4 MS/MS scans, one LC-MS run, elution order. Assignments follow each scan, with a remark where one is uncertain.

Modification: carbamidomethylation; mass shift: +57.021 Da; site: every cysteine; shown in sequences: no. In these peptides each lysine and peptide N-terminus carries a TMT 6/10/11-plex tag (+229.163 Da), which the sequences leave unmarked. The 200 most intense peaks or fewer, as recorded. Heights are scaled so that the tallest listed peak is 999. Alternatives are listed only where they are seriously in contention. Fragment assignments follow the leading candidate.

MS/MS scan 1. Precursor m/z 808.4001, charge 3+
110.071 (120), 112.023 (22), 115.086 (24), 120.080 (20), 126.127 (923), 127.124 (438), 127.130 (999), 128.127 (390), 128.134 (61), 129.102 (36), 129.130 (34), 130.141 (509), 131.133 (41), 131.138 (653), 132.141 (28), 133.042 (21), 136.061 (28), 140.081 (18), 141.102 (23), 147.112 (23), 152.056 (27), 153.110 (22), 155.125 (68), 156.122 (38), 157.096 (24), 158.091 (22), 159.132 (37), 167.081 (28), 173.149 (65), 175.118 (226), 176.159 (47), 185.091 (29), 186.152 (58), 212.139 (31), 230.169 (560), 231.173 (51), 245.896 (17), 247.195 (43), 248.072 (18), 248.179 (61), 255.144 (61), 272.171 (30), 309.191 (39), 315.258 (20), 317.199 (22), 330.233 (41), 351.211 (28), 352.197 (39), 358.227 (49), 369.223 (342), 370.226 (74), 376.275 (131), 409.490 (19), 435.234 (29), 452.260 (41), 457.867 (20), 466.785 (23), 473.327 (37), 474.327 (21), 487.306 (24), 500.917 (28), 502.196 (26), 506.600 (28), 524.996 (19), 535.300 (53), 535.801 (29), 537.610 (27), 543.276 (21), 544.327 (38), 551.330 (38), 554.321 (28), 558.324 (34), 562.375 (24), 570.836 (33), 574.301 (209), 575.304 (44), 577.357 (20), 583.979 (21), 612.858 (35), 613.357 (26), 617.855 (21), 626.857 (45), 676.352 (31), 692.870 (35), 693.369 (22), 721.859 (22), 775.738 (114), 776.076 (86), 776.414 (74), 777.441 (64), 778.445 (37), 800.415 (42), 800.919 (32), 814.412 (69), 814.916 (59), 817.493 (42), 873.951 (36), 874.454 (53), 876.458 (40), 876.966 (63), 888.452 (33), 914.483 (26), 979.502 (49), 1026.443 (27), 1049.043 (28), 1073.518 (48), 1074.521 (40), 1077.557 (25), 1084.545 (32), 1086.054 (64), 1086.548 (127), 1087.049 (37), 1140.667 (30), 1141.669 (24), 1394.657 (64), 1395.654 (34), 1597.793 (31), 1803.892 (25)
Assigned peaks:
175.12 → y1 +R
272.17 → y2 +P
369.22 → y3 +P
358.23 → b1 +Q
574.30 → b3 +TD
558.32 → b6^2+ +KPS
626.86 → b7^2+ +H
814.41 → b10^2+ +CSQ
158.09 → y1-NH3
255.14 → y2-NH3
351.21 → y3-H2O
352.20 → y3-NH3
452.26 → y4-H3PO4
551.33 → y5-H3PO4
1073.52 → y9-H3PO4
1394.66 → y12-H3PO4
876.46 → y13-H3PO4^2+
330.23 → a1
775.74 → precursor-H3PO4^3+
110.07 → imm H
120.08 → imm F
133.04 → imm C(cam)
230.17 → tag ion
126.13 → reporter
127.12 → reporter
127.13 → reporter
128.13 → reporter
128.13 → reporter
129.13 → reporter
130.14 → reporter
131.13 → reporter
131.14 → reporter
132.14 → reporter isotope
231.17 → tag ion isotope
370.23 → y3 isotope
575.30 → b3 isotope
776.08 → precursor-H3PO4^3+ isotope
776.41 → precursor-H3PO4^3+ 2nd isotope
814.92 → b10^2+ isotope
876.97 → y13-H3PO4^2+ isotope
1074.52 → y9-H3PO4 isotope
1395.65 → y12-H3PO4 isotope
Sequence: QTDKPSHCSQFVT(+79.97)PPR 0.99
Mods: phosphorylation on T13
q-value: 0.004
From protein: Isoform 3 of Kinesin-like protein KIF1B (KIF1B, O60333-3)
Residues whose order the peaks leave open: T2-D3, K4-S6, C8-Q10, F11-T13

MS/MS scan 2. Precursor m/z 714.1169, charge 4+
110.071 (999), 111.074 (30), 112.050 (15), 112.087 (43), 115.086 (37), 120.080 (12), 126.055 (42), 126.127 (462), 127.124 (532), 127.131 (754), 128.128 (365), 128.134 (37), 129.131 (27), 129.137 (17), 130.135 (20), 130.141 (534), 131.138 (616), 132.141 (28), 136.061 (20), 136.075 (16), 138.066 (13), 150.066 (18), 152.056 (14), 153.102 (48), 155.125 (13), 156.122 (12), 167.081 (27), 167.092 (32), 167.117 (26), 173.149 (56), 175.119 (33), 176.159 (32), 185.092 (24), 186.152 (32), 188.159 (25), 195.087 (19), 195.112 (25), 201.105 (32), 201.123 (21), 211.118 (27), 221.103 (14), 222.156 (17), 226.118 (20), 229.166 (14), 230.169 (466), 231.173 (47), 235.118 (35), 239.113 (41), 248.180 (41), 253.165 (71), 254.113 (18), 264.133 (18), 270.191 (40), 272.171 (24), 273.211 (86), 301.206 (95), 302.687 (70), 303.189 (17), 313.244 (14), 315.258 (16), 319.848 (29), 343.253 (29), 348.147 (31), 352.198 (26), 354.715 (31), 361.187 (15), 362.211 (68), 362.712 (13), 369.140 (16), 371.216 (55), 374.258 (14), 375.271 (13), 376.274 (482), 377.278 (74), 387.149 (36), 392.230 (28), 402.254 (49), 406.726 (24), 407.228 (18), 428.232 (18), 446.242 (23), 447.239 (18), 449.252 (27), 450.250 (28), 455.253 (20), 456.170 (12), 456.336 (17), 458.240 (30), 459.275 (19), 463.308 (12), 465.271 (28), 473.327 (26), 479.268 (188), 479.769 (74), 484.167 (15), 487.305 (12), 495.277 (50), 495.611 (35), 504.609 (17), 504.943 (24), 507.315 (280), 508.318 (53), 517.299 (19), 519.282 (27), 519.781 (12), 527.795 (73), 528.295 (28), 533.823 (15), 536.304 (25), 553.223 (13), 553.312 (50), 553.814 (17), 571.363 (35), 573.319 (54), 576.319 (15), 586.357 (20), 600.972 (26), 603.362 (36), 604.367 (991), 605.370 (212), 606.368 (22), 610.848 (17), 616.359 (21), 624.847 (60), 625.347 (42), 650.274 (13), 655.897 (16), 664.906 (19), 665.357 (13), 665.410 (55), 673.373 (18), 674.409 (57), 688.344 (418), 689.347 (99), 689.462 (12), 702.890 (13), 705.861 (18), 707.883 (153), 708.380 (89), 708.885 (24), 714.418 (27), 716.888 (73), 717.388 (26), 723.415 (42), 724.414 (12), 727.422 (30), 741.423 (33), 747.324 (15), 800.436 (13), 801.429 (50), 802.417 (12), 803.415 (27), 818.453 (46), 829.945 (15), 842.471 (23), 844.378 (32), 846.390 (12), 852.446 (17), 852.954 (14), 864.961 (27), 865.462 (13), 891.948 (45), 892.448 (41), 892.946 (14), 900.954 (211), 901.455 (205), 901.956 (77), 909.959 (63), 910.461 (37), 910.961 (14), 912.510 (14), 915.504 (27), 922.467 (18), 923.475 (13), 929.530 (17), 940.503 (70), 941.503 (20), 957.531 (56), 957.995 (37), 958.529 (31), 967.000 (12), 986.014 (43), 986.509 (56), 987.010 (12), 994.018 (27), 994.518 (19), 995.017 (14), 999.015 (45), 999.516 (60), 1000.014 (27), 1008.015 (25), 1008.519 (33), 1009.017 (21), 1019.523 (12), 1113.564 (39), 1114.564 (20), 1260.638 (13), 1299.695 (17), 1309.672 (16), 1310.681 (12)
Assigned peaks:
376.27 → y1 +K
507.32 → y2 +M
604.37 → y3 +P
302.69 → y3^2+
741.42 → y4 +H
371.22 → y4^2+
842.47 → y5 +T
301.21 → b1 +A
402.25 → b2 +T
459.28 → b3 +G
573.32 → b4 +N
688.34 → b5 +D
801.43 → b6 +L
957.53 → b7 +R
479.27 → b7^2+
527.80 → b8^2+ +P
576.32 → b9^2+ +P
624.85 → b10^2+ +P
673.37 → b11^2+ +P
586.36 → y3-H2O
723.42 → y4-H2O
705.86 → y11-H3PO4^2+
940.50 → b7-NH3
519.28 → b8-NH3^2+
707.88 → b12-H3PO4^2+
900.95 → b16-H3PO4^2+
1008.02 → b18-H3PO4^2+
273.21 → a1
374.26 → a2
929.53 → a7
167.08 → int PS-H2O
167.12 → int PP-CO
185.09 → int PS
195.11 → int PP
211.12 → int TH-CO
221.10 → int TH-H2O
235.12 → int HP
239.11 → int TH
270.19 → int LR
352.20 → int LTH
387.15 → int PSSD
449.25 → int LTHP
110.07 → imm H
112.09 → imm R-NH3
230.17 → tag ion
126.13 → reporter
127.12 → reporter
127.13 → reporter
128.13 → reporter
128.13 → reporter
129.13 → reporter
129.14 → reporter
130.14 → reporter
130.14 → reporter
131.14 → reporter
111.07 → imm H isotope
132.14 → reporter isotope
231.17 → tag ion isotope
303.19 → y3^2+ isotope
377.28 → y1 isotope
479.77 → b7^2+ isotope
508.32 → y2 isotope
519.78 → b8-NH3^2+ isotope
528.30 → b8^2+ isotope
605.37 → y3 isotope
606.37 → y3 2nd isotope
625.35 → b10^2+ isotope
689.35 → b5 isotope
708.38 → b12-H3PO4^2+ isotope
708.89 → b12-H3PO4^2+ 2nd isotope
724.41 → y4-H2O isotope
901.46 → b16-H3PO4^2+ isotope
901.96 → b16-H3PO4^2+ 2nd isotope
941.50 → b7-NH3 isotope
958.53 → b7 isotope
1008.52 → b18-H3PO4^2+ isotope
1009.02 → b18-H3PO4^2+ 2nd isotope
Sequence: ATGNDLRPPPPS(+79.97)PSSDLTHPMK 0.70; alternatively ATGNDLRPPPPSPSS(+79.97)DLTHPMK 0.15; alternatively ATGNDLRPPPPSPS(+79.97)SDLTHPMK 0.10
From protein: Ubiquitin carboxyl-terminal hydrolase 36 (USP36, Q9P275)

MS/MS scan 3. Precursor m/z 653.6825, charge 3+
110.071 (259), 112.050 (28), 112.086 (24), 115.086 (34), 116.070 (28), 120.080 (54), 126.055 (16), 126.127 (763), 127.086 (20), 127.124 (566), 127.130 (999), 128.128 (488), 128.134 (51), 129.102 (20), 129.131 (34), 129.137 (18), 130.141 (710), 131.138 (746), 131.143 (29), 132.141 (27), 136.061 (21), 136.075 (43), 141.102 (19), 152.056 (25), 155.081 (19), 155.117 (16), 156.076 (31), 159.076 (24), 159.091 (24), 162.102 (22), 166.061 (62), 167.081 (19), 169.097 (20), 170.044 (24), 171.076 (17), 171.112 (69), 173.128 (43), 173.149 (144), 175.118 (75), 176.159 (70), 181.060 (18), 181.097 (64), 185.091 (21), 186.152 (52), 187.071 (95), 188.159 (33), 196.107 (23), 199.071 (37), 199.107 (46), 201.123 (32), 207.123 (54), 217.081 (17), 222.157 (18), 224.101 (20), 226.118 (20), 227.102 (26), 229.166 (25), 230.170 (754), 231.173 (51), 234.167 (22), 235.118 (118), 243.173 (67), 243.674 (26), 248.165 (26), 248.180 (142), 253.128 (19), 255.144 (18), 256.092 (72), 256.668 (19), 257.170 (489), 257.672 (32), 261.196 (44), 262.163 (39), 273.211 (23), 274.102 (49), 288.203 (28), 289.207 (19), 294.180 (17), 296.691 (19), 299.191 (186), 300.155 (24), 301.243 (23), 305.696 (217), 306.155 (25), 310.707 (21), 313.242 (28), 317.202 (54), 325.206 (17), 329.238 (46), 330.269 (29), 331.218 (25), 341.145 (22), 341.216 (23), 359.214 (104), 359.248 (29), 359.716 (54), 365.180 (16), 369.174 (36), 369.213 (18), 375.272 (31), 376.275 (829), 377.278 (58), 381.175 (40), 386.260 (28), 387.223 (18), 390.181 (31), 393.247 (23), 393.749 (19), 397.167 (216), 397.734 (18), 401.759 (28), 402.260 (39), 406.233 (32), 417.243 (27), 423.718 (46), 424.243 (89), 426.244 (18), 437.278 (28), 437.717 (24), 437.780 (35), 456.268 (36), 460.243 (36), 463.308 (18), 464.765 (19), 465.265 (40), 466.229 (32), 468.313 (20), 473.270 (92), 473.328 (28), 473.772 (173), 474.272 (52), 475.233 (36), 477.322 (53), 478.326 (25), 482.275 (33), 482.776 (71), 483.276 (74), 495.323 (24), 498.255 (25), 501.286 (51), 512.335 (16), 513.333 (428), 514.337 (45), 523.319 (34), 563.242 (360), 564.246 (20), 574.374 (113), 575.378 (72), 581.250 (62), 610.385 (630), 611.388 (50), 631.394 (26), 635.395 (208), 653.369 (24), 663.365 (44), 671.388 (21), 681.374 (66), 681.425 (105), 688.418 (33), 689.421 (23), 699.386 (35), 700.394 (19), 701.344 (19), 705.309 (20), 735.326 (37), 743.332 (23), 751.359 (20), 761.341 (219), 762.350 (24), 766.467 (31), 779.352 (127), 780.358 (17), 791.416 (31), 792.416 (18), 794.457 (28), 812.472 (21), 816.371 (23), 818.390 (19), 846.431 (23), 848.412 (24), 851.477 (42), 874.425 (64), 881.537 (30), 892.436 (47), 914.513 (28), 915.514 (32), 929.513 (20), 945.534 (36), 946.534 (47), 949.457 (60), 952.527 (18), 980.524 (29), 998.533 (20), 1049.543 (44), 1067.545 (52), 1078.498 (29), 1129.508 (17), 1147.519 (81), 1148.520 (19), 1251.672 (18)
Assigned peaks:
376.28 → y1 +K
513.33 → y2 +H
257.17 → y2^2+
610.39 → y3 +P
305.70 → y3^2+
681.43 → y4 +A
341.22 → y4^2+
881.54 → y6 +SL
397.17 → b1 +S(+79.97)
581.25 → b3 +PS
779.35 → b5 +PT
892.44 → b6 +L
949.46 → b7 +G
1078.50 → b8 +E
359.25 → y1-NH3
495.32 → y2-H2O
483.28 → b3-H3PO4
563.24 → b3-H2O
681.37 → b5-H3PO4
761.34 → b5-H2O
794.46 → b6-H3PO4
874.43 → b6-H2O
851.48 → b7-H3PO4
980.52 → b8-H3PO4
1067.55 → b9-H3PO4
1147.52 → b9-H2O
1251.67 → b11-H3PO4
369.17 → a1
466.23 → a2
751.36 → a5
141.10 → int AP-CO
159.08 → int GE-CO
167.08 → int PS-H2O
169.10 → int AP
171.11 → int LG
173.13 → int SL-CO
181.10 → int PT-H2O
185.09 → int PS
187.07 → int GE
199.07 → int ES-H2O
199.11 → int PT
201.12 → int SL
207.12 → int PH-CO
217.08 → int ES
235.12 → int PH
256.09 → int GES-H2O
274.10 → int GES
300.16 → int LGE
306.16 → int APH
369.21 → int PTLG
498.26 → int PTLGE
110.07 → imm H
230.17 → tag ion
126.13 → reporter
127.12 → reporter
127.13 → reporter
128.13 → reporter
128.13 → reporter
129.13 → reporter
129.14 → reporter
130.14 → reporter
131.14 → reporter
131.14 → reporter
132.14 → reporter isotope
231.17 → tag ion isotope
257.67 → y2^2+ isotope
377.28 → y1 isotope
514.34 → y2 isotope
564.25 → b3-H2O isotope
611.39 → y3 isotope
762.35 → b5-H2O isotope
780.36 → b5 isotope
1148.52 → b9-H2O isotope
Sequence: S(+79.97)PSPTLGESLAPHK 0.98
Mods: phosphorylation on S1
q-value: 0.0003
From protein: Pleckstrin homology-like domain family B member 1 (PHLDB1, Q86UU1)
Residues whose order the peaks leave open: P2-S3, P4-T5, S9-L10

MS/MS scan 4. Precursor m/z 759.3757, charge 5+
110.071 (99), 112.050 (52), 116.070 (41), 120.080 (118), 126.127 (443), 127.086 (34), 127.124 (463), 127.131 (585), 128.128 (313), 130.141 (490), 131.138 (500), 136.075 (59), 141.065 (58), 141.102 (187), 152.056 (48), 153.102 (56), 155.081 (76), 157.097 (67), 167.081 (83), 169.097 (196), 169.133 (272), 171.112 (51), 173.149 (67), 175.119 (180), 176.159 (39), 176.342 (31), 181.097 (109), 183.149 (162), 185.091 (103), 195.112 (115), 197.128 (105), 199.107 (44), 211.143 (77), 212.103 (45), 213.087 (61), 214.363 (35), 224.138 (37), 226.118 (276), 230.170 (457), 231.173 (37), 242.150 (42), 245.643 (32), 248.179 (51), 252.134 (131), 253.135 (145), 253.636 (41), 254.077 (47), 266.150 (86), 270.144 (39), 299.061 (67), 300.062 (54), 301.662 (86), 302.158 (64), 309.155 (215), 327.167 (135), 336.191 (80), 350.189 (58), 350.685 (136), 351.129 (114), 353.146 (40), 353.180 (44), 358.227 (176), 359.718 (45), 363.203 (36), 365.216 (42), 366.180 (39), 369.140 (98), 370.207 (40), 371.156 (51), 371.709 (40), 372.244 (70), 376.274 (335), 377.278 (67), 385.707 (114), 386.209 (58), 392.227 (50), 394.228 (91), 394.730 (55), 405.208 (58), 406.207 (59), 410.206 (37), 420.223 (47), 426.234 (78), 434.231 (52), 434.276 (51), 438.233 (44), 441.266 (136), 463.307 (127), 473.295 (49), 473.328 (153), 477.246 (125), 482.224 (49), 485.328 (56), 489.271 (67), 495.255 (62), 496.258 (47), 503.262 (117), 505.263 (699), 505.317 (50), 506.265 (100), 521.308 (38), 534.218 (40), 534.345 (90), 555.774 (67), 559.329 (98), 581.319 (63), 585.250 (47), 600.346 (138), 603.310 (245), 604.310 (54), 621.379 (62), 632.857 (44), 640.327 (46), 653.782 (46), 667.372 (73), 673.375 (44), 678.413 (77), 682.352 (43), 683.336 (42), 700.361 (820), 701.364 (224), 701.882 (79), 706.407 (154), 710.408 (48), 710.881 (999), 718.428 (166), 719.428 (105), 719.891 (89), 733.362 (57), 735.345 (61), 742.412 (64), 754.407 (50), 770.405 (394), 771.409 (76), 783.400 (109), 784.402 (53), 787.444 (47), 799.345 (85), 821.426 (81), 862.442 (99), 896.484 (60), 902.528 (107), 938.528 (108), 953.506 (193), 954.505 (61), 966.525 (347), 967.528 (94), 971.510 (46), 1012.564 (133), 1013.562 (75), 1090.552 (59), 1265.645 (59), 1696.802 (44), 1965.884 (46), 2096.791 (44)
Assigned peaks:
175.12 → y1 +R
405.21 → y3 +TE
603.31 → y5 +PT
302.16 → y5^2+
700.36 → y6 +P
350.69 → y6^2+
358.23 → b2 +GA
505.26 → b3 +M(+15.99)
770.41 → b6 +PPA
966.53 → b8 +PV
682.35 → y6-H2O
683.34 → y6-NH3
783.40 → y7-H3PO4
896.48 → y8-H3PO4
953.51 → y9-H3PO4
441.27 → b3-CH4SO
706.41 → b6-CH4SO
902.53 → b8-CH4SO
742.41 → a6
938.53 → a8
226.12 → int PAG
252.13 → int PPG
266.15 → int PPA
270.14 → int TPA
327.17 → int PAGT
363.20 → int PPAP
365.22 → int PAPV
371.16 → int PDGT
420.22 → int PAPPG
495.26 → int PAGTPA
230.17 → tag ion
126.13 → reporter
127.12 → reporter
127.13 → reporter
128.13 → reporter
130.14 → reporter
131.14 → reporter
231.17 → tag ion isotope
506.27 → b3 isotope
604.31 → y5 isotope
701.36 → y6 isotope
771.41 → b6 isotope
784.40 → y7-H3PO4 isotope
954.51 → y9-H3PO4 isotope
967.53 → b8 isotope
Sequence: GAM(+15.99)PPAPVPAGTPAPPGPATM(+15.99)MPDGTLGLT(+79.97)PPTTER 0.90
Mods: oxidation on M3, oxidation on M21 and phosphorylation on T30
From protein: Non-POU domain-containing octamer-binding protein (NONO, Q15233)
Residues whose order the peaks leave open: G1-A2, P4-A6, P7-V8, P9-T30, P32-T33, T34-E35

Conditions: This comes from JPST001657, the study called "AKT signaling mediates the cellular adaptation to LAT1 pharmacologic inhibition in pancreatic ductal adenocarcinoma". The sample was sourced from Homo sapiens. Enzyme: trypsin. The experiment used Q Exactive as its mass spectrometer.